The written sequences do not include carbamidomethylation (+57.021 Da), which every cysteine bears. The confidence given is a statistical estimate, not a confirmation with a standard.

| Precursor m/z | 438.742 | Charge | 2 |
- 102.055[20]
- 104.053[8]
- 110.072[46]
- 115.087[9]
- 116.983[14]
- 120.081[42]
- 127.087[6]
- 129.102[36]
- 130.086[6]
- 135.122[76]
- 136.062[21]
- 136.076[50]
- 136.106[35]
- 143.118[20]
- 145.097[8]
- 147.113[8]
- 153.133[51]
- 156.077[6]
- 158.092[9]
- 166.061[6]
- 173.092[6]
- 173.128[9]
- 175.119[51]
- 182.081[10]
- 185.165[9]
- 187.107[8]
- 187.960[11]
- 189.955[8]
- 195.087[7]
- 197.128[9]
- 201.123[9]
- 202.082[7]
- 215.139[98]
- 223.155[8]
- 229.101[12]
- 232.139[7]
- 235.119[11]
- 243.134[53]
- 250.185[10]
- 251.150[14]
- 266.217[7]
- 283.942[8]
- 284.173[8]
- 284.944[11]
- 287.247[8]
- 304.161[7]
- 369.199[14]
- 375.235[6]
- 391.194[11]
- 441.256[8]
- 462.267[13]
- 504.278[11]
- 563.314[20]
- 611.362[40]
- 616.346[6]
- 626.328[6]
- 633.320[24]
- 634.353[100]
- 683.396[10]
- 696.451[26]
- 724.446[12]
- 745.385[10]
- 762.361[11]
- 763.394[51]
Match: IEATSSLR, confident, 99%
PTMs: none; Chemical formula: C36H65N11O14; Share of listed intensity explained: 35%; Bond coverage: 6 of 7; Source protein: Titin (Ttn, A2ASS6); Residues: 5380-5387; Observed mass: 875.469 Da
Matched peaks:
| m/z | ion |
|---|---|
| 175.119 | y1 +R |
| 375.235 | y3 +SL |
| 462.267 | y4 +S |
| 563.314 | y5 +T |
| 634.353 | y6 +A |
| 763.394 | y7 +E |
| 243.134 | b2 +IE |
| 158.092 | y1-NH3 |
| 616.346 | y6-H2O |
| 745.385 | y7-H2O |
| 215.139 | a2 |
| 102.055 | Imm-E |

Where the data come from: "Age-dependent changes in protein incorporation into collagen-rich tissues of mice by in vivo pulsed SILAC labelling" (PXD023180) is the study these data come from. Sample origin: Mus musculus. Experimental condition: treatment: pulsed SILAC heavy lysine diet. Proteolytic enzyme: trypsin. Tandem mass spectra were obtained by HCD.